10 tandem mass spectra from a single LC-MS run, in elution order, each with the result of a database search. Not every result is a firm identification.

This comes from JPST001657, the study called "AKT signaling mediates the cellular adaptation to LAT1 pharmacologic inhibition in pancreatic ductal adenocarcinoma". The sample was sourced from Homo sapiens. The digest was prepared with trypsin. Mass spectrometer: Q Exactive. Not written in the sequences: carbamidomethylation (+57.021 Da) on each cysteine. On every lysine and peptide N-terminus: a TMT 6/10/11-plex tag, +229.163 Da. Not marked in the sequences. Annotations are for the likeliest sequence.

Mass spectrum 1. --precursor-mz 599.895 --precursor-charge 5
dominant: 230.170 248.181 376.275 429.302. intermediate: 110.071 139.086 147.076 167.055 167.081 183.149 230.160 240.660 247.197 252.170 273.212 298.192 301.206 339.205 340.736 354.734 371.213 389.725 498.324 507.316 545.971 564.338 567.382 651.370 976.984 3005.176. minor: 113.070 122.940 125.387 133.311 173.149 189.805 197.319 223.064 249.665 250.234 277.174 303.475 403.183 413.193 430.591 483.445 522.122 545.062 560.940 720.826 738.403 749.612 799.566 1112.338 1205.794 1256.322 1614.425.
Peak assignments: 376.275 -> y1 | 507.316 -> y2 | 564.338 -> y3 | 651.370 -> y4 | 738.403 -> y5 | 301.206 -> b1 | 273.212 -> a1 | 749.612 -> p++++ | 110.071 -> imm. H | 230.170 -> cleaved tag
Potential peptides:
#1 AKS[+79.9663]PISSGSGGSHM[+15.9949]SGTSSSSGMK - 40%
#2 AKSPIS[+79.9663]SGSGGSHM[+15.9949]SGTSSSSGMK - 10%
#3 AKSPISSGSGGS[+79.9663]HM[+15.9949]SGTSSSSGMK - 5%
#4 AKSPISS[+79.9663]GSGGSHM[+15.9949]SGTSSSSGMK - 5%

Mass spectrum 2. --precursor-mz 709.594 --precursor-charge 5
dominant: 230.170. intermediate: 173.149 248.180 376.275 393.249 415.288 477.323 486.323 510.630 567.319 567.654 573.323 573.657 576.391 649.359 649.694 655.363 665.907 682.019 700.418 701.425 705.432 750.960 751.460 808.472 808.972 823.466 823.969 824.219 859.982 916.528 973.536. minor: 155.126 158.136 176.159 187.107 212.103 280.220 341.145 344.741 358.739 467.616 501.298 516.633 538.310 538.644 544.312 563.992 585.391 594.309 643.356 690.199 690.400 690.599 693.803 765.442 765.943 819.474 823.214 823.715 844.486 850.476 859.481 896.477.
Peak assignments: 376.275 -> y1 | 477.323 -> y2 | 576.391 -> y3 | 705.432 -> y4 | 819.474 -> y5 | 916.528 -> y6 | 665.907 -> y8++ | 701.425 -> y9++ | 750.960 -> y10++ | 808.472 -> y11++ | 358.739 -> b2++ | 682.019 -> b11+++ | 393.249 -> b3-H3PO4++ | 765.442 -> b7-H3PO4++ | 859.481 -> b9-H3PO4++ | 973.536 -> b11-H3PO4++ | 341.145 -> int PNE | 486.323 -> int AGK | 585.391 -> int VAGK | 230.170 -> cleaved tag | 751.460 -> y10++ 13C | 765.943 -> b7-H3PO4++ 13C | 808.972 -> y11++ 13C | 859.982 -> b9-H3PO4++ 13C
Potential peptides:
#1 KES[+79.9663]KEEETSIDVAGKPNEVTK - 90%
Modified residues: phosphorylation on S3 | Molecular formula: C137[13C]20H265N31[15N]5O52P | Backbone bonds with an ion: 11 of 20 | Source protein: Monocarboxylate transporter 1 (SLC16A1, P53985) | Residues: 459-479

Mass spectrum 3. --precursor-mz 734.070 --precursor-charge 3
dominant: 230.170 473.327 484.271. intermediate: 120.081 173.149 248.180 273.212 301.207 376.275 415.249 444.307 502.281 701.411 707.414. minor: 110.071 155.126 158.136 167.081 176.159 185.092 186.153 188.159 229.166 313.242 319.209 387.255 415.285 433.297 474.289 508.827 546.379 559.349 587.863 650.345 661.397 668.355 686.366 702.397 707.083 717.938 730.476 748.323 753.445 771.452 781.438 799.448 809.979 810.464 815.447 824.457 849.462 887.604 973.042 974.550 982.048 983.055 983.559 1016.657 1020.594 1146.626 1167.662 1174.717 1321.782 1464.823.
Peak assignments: 376.275 -> y1 | 473.327 -> y2 | 887.604 -> y4 | 444.307 -> y4++ | 1016.657 -> y5 | 508.827 -> y5++ | 559.349 -> y6++ | 1174.717 -> y7 | 587.863 -> y7++ | 1321.782 -> y8 | 661.397 -> y8++ | 717.938 -> y9++ | 809.979 -> y11++ | 301.207 -> b1 | 415.249 -> b2 | 484.271 -> b3-H3PO4 | 668.355 -> b5-H3PO4 | 748.323 -> b5-H2O | 781.438 -> b6-H3PO4 | 815.447 -> b12-H3PO4++ | 273.212 -> a1 | 387.255 -> a2 | 701.411 -> p-H3PO4+++ | 167.081 -> int PS-H2O | 185.092 -> int PS | 415.285 -> int GK | 120.081 -> imm. F | 230.170 -> cleaved tag
Potential peptides:
#1 ANS[+79.9663]PSLFGTEGKPK - 95%
Modified residues: phosphorylation on S3 | Molecular formula: C87[13C]12H162N20[15N]3O30P | Backbone bonds with an ion: 11 of 13 | Source protein: SH3 domain-containing kinase-binding protein 1 (SH3KBP1, Q96B97) | Residues: 585-598

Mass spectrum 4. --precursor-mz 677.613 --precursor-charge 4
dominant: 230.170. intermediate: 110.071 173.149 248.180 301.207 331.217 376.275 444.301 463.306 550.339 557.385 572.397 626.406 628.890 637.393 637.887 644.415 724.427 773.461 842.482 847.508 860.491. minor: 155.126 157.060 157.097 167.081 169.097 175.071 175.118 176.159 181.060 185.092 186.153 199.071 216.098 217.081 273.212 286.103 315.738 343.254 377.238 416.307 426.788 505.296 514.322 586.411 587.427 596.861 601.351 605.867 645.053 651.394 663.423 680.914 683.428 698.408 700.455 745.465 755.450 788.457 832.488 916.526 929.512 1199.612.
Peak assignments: 376.275 -> y1 | 463.306 -> y2 | 550.339 -> y3 | 663.423 -> y4 | 847.508 -> y6 | 331.217 -> b1 | 444.301 -> b2 | 557.385 -> b3 | 644.415 -> b4 | 773.461 -> b5 | 860.491 -> b6 | 916.526 -> y7-H3PO4 | 637.393 -> y8-H3PO4++ | 680.914 -> y9-H3PO4++ | 724.427 -> y10-H3PO4++ | 788.457 -> y11-H3PO4++ | 626.406 -> b4-H2O | 755.450 -> b5-H2O | 842.482 -> b6-H2O | 929.512 -> b7-H2O | 416.307 -> a2 | 745.465 -> a5 | 157.060 -> int SS-H2O | 157.097 -> int PS-CO | 167.081 -> int PS-H2O | 175.071 -> int SS | 185.092 -> int PS | 199.071 -> int SE-H2O | 216.098 -> int SQ | 217.081 -> int SE | 230.170 -> cleaved tag
Potential peptides:
#1 TLLSESSSQSSKS[+79.9663]PSLSSK - 90%
Modified residues: phosphorylation on S13 | Molecular formula: C103[13C]12H199N25[15N]3O43P | Backbone bonds with an ion: 11 of 18 | Source protein: Ubiquitin carboxyl-terminal hydrolase 24 (USP24, Q9UPU5) | Residues: 1129-1147

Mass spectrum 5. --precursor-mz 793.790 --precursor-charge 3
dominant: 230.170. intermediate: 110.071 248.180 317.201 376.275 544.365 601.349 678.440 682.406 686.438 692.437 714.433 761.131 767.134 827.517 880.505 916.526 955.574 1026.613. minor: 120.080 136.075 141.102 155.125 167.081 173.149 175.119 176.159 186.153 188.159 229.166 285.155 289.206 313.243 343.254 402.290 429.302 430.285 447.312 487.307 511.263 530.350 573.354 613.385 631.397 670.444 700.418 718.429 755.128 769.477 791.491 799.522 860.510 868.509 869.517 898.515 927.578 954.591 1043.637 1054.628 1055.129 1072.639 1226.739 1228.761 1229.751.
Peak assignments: 376.275 -> y1 | 447.312 -> y2 | 544.365 -> y3 | 631.397 -> y4 | 718.429 -> y5 | 317.201 -> b1 | 430.285 -> b2 | 487.307 -> b3 | 601.349 -> b4 | 714.433 -> b5 | 827.517 -> b6 | 955.574 -> b7 | 1026.613 -> b8 | 692.437 -> b9++ | 429.302 -> y2-H2O | 613.385 -> y4-H2O | 700.418 -> y5-H2O | 898.515 -> y7-H3PO4 | 869.517 -> b13-H3PO4++ | 289.206 -> a1 | 402.290 -> a2 | 573.354 -> a4 | 686.438 -> a5 | 799.522 -> a6 | 927.578 -> a7 | 761.131 -> p-H3PO4+++ | 285.155 -> int LGN | 670.444 -> int LQAK | 230.170 -> cleaved tag
Potential peptides:
#1 SLGNILQAKPT[+79.9663]SSPAK - 60%
#2 SLGNILQAKPTSS[+79.9663]PAK - 20%
#3 SLGNILQAKPTS[+79.9663]SPAK - 20%
Source protein: Treacle protein (TCOF1, Q13428) | Residues: 571-586

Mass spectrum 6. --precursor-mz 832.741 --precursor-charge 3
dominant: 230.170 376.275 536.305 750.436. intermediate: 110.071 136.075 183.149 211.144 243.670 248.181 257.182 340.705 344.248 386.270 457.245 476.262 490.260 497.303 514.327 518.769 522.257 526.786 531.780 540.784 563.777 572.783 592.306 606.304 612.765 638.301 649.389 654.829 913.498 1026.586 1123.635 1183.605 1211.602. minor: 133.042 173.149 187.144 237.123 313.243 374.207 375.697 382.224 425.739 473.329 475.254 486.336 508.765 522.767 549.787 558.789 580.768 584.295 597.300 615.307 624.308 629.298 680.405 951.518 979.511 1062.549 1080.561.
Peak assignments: 376.275 -> y1 | 536.305 -> y2 | 649.389 -> y3 | 750.436 -> y4 | 913.498 -> y5 | 1026.586 -> y6 | 1123.635 -> y7 | 386.270 -> b1 | 514.327 -> b2 | 497.303 -> b2-NH3 | 680.405 -> b4-H3PO4 | 340.705 -> b4-H3PO4++ | 522.257 -> b7-H3PO4++ | 572.783 -> b8-H3PO4++ | 612.765 -> b8-H2O++ | 638.301 -> b9-H3PO4++ | 486.336 -> a2 | 183.149 -> int PL-CO | 211.144 -> int PL | 374.207 -> int PLY | 475.254 -> int PLYT | 133.042 -> imm. C(cam) | 136.075 -> imm. Y | 230.170 -> cleaved tag
Potential peptides:
#1 RQPS[+79.9663]M[+15.9949]SETMPLYTLCK - 95%
Modified residues: phosphorylation on S4 and oxidation on M5 | Molecular formula: C98[13C]8H177N24[15N]2O34PS3 | Backbone bonds with an ion: 9 of 15 | Source protein: RNA polymerase II subunit A C-terminal domain phosphatase (CTDP1, Q9Y5B0) | Residues: 836-851

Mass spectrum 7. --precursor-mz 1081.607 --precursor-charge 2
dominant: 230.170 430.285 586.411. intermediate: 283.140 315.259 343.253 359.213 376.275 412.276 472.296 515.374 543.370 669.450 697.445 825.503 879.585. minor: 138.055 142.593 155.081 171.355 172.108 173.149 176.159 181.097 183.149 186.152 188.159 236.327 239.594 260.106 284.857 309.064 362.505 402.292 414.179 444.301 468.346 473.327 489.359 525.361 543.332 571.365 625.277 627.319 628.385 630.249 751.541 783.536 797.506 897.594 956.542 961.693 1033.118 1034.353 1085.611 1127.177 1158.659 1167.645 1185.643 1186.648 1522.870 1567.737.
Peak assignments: 376.275 -> y1 | 489.359 -> y2 | 586.411 -> y3 | 343.253 -> b1 | 430.285 -> b2 | 543.370 -> b3 | 697.445 -> b5 | 825.503 -> b6 | 956.542 -> b7 | 1185.643 -> b10 | 669.450 -> y4-H3PO4 | 879.585 -> y6-H3PO4 | 412.276 -> b2-H2O | 525.361 -> b3-H2O | 1167.645 -> b10-H2O | 315.259 -> a1 | 402.292 -> a2 | 515.374 -> a3 | 797.506 -> a6 | 155.081 -> int PG | 260.106 -> int QM | 283.140 -> int PGQ | 414.179 -> int PGQM | 230.170 -> cleaved tag | 1186.648 -> b10 13C
Potential peptides:
#1 ISLPGQMAGTPIT[+79.9663]PLK - 98%
Modified residues: phosphorylation on T13 | Molecular formula: C89[13C]8H167N20[15N]2O28PS | Backbone bonds with an ion: 10 of 15 | Source protein: Golgi reassembly-stacking protein 2 (GORASP2, Q9H8Y8) | Residues: 213-228

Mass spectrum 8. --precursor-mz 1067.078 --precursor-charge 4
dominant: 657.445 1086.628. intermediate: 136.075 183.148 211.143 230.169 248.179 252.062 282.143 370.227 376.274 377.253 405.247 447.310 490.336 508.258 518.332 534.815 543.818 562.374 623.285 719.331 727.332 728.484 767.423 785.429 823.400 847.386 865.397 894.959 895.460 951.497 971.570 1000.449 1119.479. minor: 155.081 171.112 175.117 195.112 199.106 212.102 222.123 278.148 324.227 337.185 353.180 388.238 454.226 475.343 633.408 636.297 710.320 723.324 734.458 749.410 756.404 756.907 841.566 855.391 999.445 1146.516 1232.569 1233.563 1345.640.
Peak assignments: 376.274 -> y1 | 475.343 -> y2 | 562.374 -> y3 | 633.408 -> y4 | 734.458 -> y5 | 1086.628 -> y9 | 543.818 -> y9++ | 636.297 -> b4 | 865.397 -> b6 | 971.570 -> y8-H2O | 534.815 -> y9-H2O++ | 370.227 -> b2-H3PO4 | 719.331 -> b5-H2O | 767.423 -> b6-H3PO4 | 847.386 -> b6-H2O | 212.102 -> int GGP | 282.143 -> int PPS | 324.227 -> int PLL | 353.180 -> int PPSA | 405.247 -> int PPPL | 454.226 -> int PPSAT | 518.332 -> int PPPLL | 230.169 -> cleaved tag
Potential peptides:
#1 AS[+79.9663]PATQPPPLLPPSATGPDATVGGPAPTPLLPPSATASVK - 60%

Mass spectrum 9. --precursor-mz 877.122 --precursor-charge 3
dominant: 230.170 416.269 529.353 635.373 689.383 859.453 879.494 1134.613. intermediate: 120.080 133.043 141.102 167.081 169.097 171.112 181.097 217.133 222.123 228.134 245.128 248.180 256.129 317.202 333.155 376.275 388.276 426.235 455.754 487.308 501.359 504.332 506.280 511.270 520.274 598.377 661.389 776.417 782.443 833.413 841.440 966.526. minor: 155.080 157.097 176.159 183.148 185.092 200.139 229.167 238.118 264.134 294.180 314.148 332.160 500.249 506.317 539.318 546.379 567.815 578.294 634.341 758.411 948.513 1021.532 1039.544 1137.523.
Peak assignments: 376.275 -> y1 | 504.332 -> y2 | 635.373 -> y3 | 782.443 -> y4 | 879.494 -> y5 | 966.526 -> y6 | 1134.613 -> y8 | 567.815 -> y8++ | 317.202 -> b1 | 416.269 -> b2 | 529.353 -> b3 | 689.383 -> b4 | 776.417 -> b5 | 487.308 -> y2-NH3 | 948.513 -> y6-H2O | 758.411 -> b5-H2O | 859.453 -> b6-H3PO4 | 1137.523 -> b8-H2O | 388.276 -> a2 | 501.359 -> a3 | 661.389 -> a4 | 141.102 -> int PA-CO | 157.097 -> int SP-CO | 167.081 -> int SP-H2O | 169.097 -> int PA | 185.092 -> int SP | 200.139 -> int IN-CO | 217.133 -> int PF-CO | 228.134 -> int IN | 238.118 -> int PAS-H2O | 245.128 -> int PF | 256.129 -> int PAS | 314.148 -> int SPF-H2O | 332.160 -> int SPF | 426.235 -> int PTIN | 500.249 -> int PASPF | 539.318 -> int PTINI | 120.080 -> imm. F | 133.043 -> imm. C(cam) | 230.170 -> cleaved tag
Potential peptides:
#1 SVLCST[+79.9663]PTINIPASPFMQK - 95%
Modified residues: phosphorylation on T6 | Molecular formula: C108[13C]8H192N25[15N]2O35PS2 | Backbone bonds with an ion: 12 of 18 | Source protein: Lymphokine-activated killer T-cell-originated protein kinase (PBK, Q96KB5) | Residues: 19-37

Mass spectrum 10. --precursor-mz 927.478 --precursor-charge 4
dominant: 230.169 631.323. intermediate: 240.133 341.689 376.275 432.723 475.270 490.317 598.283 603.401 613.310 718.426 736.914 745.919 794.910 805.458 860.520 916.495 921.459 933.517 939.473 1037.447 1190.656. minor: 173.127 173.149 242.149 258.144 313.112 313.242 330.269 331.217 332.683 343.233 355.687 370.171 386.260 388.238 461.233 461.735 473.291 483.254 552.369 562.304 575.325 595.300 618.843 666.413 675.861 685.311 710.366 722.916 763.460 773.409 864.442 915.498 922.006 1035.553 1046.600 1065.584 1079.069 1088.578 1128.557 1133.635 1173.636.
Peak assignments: 376.275 -> y1 | 490.317 -> y2 | 603.401 -> y3 | 718.426 -> y4 | 805.458 -> y5 | 933.517 -> y6 | 1046.600 -> y7 | 1133.635 -> y8 | 1190.656 -> y9 | 331.217 -> b1 | 388.238 -> b2 | 475.270 -> b3 | 562.304 -> b4 | 1037.447 -> b9 | 794.910 -> b12++ | 473.291 -> y2-NH3 | 916.495 -> y6-NH3 | 1173.636 -> y9-NH3 | 631.323 -> b5-H3PO4 | 939.473 -> b9-H3PO4 | 745.919 -> b12-H3PO4++ | 1128.557 -> b19-NH3++ | 240.133 -> int LGS-H2O | 242.149 -> int QL | 258.144 -> int LGS | 370.171 -> int PGSQ | 483.254 -> int PGSQL | 552.369 -> int PPK | 598.283 -> int PGSQLD | 763.460 -> int PGGPPK | 230.169 -> cleaved tag
Potential peptides:
#1 TGSSS[+79.9663]PPGGPPKPGSQLDSMLGSLQSDLNK - 95%
Modified residues: phosphorylation on S5 | Molecular formula: C147[13C]12H264N38[15N]3O55PS | Backbone bonds with an ion: 15 of 29 | Source protein: Paxillin (PXN, P49023) | Residues: 318-347